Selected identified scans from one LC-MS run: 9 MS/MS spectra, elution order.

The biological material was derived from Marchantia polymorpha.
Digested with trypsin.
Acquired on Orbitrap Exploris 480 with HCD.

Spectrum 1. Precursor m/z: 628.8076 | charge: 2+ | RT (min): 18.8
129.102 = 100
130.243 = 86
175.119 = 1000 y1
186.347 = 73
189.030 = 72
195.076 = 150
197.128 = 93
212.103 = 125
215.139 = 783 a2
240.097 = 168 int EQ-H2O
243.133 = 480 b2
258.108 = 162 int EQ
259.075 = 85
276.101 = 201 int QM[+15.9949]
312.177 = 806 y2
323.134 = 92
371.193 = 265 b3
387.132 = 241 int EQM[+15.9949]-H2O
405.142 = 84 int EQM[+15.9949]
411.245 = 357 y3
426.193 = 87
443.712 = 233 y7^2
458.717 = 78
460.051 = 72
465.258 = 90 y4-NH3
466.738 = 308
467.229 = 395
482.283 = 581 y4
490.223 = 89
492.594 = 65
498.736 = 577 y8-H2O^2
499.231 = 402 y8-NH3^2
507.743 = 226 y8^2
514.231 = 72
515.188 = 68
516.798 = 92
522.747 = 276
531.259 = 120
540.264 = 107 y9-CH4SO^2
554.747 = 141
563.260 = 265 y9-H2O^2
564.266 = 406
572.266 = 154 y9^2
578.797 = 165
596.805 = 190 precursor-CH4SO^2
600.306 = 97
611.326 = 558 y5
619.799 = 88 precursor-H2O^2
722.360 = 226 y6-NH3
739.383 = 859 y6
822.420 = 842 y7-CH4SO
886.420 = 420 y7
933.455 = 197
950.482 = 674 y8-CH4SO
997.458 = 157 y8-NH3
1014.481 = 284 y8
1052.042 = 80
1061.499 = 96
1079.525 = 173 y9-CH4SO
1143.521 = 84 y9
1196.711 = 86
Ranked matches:
  IEQM[+15.9949]QEAVHR | 0.99
Calculated monoisotopic mass: 1255.5979 Da
Precursor error: +2.2 ppm
Explained intensity: 75%
Taxon: Marchantia polymorpha

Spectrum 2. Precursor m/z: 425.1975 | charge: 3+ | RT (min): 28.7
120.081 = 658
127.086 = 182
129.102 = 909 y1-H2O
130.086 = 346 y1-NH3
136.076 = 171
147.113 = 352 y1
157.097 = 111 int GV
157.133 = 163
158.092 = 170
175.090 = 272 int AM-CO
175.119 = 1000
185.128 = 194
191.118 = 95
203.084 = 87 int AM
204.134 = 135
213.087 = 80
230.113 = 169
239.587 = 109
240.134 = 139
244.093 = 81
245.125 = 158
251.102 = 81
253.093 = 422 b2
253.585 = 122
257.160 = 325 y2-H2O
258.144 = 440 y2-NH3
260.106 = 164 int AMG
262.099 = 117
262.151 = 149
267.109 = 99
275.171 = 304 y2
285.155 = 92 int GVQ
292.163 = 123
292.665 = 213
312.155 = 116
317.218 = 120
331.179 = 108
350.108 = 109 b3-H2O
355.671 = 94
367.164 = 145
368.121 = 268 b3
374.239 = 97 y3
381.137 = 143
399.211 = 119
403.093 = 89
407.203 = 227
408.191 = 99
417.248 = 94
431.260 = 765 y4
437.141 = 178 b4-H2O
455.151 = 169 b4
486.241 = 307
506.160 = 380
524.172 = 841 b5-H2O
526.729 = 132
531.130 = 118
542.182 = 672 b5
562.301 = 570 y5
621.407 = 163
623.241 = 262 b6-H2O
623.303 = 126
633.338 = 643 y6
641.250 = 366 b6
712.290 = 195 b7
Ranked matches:
  HDDSSVAMGVQK | 0.99
Calculated monoisotopic mass: 1272.5769 Da
Precursor error: -4.8 ppm
Explained intensity: 56%

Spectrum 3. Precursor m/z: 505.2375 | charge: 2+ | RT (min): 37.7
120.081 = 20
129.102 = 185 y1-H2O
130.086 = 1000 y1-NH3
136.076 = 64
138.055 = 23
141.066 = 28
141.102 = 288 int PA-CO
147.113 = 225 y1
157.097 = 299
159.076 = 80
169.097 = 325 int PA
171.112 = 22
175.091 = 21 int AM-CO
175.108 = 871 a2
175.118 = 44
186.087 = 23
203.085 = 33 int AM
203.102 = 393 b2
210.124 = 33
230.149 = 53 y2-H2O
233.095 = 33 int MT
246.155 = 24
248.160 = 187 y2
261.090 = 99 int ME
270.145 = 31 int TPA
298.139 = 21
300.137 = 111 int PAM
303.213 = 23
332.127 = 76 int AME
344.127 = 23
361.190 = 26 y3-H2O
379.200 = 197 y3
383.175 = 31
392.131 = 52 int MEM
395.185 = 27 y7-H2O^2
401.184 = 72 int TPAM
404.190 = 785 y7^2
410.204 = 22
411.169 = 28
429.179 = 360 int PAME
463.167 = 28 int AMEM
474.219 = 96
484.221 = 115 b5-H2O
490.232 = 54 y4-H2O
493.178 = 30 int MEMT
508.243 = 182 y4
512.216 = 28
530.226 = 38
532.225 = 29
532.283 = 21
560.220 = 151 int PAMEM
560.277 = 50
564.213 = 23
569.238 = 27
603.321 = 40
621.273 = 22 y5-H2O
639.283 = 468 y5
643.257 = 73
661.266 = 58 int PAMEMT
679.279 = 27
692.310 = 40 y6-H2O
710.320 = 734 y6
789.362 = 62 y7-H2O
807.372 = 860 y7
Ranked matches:
  TTPAMEMTK | 0.99
Calculated monoisotopic mass: 1008.4620 Da
Precursor error: -1.5 ppm
Explained intensity: 87%

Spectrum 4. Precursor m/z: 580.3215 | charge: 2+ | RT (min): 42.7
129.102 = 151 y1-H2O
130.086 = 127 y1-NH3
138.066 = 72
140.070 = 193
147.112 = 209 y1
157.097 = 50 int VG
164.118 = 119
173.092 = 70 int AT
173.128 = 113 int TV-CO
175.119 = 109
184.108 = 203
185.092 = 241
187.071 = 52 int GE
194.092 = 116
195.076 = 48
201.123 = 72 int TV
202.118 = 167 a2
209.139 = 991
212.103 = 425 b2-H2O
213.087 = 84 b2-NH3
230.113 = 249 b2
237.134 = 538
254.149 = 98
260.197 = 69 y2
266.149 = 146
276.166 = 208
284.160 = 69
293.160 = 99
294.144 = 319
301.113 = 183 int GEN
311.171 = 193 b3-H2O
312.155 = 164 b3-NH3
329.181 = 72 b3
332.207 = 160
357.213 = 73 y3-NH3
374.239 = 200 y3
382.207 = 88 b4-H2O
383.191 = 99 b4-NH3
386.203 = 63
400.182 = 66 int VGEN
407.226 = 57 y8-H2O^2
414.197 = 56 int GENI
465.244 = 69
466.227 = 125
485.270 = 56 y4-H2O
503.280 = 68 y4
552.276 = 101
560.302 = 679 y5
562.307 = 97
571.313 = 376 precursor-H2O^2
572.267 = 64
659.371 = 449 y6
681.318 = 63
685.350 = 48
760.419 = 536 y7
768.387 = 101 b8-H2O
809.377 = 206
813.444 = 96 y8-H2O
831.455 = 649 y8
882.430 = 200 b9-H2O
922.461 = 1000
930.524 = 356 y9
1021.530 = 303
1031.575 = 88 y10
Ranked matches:
  QTVATVGENIK | 0.90
Calculated monoisotopic mass: 1158.6245 Da
Precursor error: +3.4 ppm
Explained intensity: 53%
Taxon: Marchantia polymorpha
Looks chimeric with: HVIQEFETR, charge 2, m/z 579.80; its peaks: 175.12 y1, 237.13 b2, 276.17 y2, 552.28 y4, 681.32 y5, 809.38 y6, 922.46 y7, 1021.53 y8

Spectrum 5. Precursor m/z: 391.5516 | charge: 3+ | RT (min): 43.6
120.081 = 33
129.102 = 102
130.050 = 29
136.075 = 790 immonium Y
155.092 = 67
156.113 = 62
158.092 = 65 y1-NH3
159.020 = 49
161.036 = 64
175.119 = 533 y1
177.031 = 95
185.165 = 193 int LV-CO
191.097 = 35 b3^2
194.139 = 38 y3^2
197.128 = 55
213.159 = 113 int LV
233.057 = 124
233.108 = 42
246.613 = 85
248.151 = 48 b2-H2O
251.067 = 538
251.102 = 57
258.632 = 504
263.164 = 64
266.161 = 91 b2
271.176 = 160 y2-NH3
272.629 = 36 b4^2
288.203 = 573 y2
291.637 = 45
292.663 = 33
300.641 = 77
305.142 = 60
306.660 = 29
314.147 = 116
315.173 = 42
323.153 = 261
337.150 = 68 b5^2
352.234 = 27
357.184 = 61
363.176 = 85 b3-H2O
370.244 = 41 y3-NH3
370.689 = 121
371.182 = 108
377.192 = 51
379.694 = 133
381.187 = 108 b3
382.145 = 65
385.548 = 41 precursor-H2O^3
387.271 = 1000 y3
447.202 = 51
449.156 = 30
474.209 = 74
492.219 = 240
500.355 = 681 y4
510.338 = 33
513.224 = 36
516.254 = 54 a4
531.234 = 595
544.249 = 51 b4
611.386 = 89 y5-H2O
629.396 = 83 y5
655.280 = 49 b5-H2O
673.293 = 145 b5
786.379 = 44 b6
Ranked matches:
  HKDYELVIR | 0.99
Calculated monoisotopic mass: 1171.6350 Da
Precursor error: -1.7 ppm
Explained intensity: 55%

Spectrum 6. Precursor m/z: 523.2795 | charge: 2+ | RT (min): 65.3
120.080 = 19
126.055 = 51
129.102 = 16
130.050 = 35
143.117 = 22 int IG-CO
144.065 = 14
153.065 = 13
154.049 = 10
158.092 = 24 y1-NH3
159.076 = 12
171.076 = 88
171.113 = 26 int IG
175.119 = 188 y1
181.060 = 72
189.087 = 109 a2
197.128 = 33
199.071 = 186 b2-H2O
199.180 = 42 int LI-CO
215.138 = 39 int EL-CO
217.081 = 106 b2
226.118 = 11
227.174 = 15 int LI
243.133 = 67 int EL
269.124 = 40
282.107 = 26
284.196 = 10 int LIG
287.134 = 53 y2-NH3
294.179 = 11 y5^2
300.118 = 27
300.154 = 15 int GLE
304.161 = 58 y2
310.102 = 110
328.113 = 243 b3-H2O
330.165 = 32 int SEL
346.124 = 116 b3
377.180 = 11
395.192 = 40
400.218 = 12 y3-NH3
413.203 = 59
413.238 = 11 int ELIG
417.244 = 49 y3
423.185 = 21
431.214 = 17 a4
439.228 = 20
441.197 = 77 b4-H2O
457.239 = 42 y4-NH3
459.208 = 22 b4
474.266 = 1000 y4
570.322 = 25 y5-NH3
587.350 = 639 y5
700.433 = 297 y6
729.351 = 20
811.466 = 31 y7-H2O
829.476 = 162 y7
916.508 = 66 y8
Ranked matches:
  ESELIGLER | 0.99
Calculated monoisotopic mass: 1044.5451 Da
Precursor error: -0.7 ppm
Explained intensity: 84%
Taxon: Marchantia polymorpha

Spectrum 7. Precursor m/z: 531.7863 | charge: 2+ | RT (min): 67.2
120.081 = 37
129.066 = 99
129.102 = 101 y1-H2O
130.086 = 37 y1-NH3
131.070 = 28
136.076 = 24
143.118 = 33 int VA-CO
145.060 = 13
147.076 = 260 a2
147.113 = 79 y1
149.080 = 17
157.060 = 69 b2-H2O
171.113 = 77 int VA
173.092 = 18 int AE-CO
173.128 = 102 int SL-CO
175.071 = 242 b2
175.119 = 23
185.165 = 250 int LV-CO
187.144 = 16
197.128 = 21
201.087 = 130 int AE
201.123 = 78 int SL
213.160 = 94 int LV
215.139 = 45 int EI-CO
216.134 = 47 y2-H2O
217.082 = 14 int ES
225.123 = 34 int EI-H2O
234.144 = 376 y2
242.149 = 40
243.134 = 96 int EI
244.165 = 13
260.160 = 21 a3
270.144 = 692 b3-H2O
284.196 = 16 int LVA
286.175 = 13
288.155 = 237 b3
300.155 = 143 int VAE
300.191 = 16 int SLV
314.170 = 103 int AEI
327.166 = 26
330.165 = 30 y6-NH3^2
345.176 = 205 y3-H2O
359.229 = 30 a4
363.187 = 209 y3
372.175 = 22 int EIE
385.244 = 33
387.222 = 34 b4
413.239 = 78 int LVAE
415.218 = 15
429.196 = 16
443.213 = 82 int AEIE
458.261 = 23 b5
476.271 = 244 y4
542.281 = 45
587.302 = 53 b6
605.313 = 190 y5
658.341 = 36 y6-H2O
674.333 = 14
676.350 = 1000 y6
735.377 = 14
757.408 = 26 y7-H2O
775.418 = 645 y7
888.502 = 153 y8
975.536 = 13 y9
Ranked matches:
  SSLVAEIESK | 0.99
Calculated monoisotopic mass: 1061.5605 Da
Precursor error: -2.3 ppm
Explained intensity: 93%
Taxon: Marchantia polymorpha

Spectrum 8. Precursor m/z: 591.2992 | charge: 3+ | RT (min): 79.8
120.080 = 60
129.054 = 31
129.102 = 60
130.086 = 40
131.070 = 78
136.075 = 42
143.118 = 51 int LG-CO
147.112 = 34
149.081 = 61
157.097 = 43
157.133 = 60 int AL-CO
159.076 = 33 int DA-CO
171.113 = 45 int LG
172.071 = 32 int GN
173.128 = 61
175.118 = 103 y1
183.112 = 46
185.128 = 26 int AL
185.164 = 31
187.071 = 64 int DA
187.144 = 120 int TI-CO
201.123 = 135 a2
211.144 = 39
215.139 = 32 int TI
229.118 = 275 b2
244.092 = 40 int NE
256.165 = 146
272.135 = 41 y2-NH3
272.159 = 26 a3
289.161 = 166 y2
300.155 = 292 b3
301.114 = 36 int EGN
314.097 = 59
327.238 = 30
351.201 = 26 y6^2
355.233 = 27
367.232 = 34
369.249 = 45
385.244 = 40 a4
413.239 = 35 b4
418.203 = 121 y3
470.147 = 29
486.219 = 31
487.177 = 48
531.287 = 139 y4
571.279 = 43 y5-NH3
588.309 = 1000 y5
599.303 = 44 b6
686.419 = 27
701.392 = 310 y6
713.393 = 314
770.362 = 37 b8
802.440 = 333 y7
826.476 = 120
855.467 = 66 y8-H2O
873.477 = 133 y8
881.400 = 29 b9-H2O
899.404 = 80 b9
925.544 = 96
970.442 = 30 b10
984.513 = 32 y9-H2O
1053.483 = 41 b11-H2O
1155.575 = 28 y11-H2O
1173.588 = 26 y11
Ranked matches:
  LDALGEGNEATIGLENR | 0.99
Calculated monoisotopic mass: 1770.8748 Da
Precursor error: +0.5 ppm
Explained intensity: 72%
Taxon: Marchantia polymorpha
Looks chimeric with: VGVVLPNVEVR, charge 2, m/z 590.86; its peaks: 157.10 b2, 256.17 b3, 355.23 b4, 713.39 y6, 826.48 y7, 925.54 y8

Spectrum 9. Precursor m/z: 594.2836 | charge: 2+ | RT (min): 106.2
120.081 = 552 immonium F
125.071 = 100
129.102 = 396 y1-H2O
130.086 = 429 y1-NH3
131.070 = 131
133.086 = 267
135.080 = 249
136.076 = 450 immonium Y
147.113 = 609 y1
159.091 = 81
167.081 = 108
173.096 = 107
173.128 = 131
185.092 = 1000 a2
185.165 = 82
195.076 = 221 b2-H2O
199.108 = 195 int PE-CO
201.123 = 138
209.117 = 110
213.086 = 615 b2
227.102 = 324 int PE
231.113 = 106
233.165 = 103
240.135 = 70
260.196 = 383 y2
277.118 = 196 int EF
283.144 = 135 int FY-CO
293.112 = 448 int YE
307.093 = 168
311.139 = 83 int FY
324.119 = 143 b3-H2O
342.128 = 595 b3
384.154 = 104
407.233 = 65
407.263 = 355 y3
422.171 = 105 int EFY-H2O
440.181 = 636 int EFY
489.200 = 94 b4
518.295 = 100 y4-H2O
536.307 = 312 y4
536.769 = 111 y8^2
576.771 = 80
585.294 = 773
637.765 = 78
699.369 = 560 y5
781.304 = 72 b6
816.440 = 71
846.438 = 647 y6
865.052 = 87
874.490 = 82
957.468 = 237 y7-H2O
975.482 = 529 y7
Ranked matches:
  DPEFYEFLK | 0.99
Calculated monoisotopic mass: 1186.5546 Da
Precursor error: -1.7 ppm
Explained intensity: 76%
Taxon: Marchantia polymorpha